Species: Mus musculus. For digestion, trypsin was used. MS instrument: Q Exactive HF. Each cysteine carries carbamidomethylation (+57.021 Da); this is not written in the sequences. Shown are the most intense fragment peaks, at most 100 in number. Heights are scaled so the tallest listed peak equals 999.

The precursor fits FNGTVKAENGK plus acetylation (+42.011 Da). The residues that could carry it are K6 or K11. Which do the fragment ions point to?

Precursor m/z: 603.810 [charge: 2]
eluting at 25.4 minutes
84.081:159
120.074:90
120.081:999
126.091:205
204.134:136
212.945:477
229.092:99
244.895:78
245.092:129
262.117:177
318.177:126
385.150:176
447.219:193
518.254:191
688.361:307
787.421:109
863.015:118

ion(s): y2 at 204.134, y4 at 447.219 and y5 at 518.254 | fits: K6 | does not fit: K11. K6 carries the modification: FNGTVK[Acetyl]AENGK.

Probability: 99%
Peaks accounted for:
204.134  y2 +GK
318.177  y3 +N
447.219  y4 +E
518.254  y5 +A
688.361  y6 +K[Acetyl]
787.421  y7 +V
262.117  b2 +FN
245.092  b2-17
84.081  Imm-K-17
120.081  Imm-F
126.091  Imm-K(ac)-17